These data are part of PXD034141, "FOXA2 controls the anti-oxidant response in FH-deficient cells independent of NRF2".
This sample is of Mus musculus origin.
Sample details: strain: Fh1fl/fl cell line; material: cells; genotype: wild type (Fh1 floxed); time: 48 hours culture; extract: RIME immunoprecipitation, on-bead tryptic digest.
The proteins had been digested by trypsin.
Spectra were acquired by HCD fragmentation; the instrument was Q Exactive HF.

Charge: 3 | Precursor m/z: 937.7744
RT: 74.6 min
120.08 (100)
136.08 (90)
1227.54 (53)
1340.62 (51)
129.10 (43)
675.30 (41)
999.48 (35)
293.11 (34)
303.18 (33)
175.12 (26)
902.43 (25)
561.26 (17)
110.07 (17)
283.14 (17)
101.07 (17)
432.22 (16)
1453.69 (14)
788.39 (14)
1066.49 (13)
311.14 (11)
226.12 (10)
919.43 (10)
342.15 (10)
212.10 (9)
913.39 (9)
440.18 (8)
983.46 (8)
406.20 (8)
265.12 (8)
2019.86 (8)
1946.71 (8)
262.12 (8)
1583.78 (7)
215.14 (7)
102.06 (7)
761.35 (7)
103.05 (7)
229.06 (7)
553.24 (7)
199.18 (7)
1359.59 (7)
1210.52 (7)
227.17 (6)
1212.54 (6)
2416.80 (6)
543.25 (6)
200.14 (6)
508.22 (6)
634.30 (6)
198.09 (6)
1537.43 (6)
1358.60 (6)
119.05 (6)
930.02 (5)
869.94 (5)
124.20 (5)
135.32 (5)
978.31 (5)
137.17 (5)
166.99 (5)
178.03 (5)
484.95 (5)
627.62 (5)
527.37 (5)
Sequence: FNKDQQSAFYEILN[Ammonia-loss]MPNLNEEQR - 0.75
Observed mass: 2810.301 Da
Fragment annotation:
- y1, 175.12
- y2, 303.18
- y3, 432.22
- y4, 561.26
- y5, 675.30
- y6, 788.39
- y7, 902.43
- y8, 999.48
- y10, 1227.54
- y11, 1340.62
- b2, 262.12
- b6, 761.35
- b8, 919.43
- b9, 1066.49
- b11, 1358.60
- y4-H2O, 543.25
- y10-NH3, 1210.52
- b10-NH3, 1212.54
- IL-CO internal, 199.18
- PN internal, 212.10
- IL internal, 227.17
- N[Ammonia-loss]M internal, 229.06
- YE-CO internal, 265.12
- FY-CO internal, 283.14
- YE internal, 293.11
- FY internal, 311.14
- LN[Ammonia-loss]M internal, 342.15
- YEI internal, 406.20
- FYE internal, 440.18
- imm Q, 101.07
- imm E, 102.06
- imm F, 120.08
- imm Y, 136.08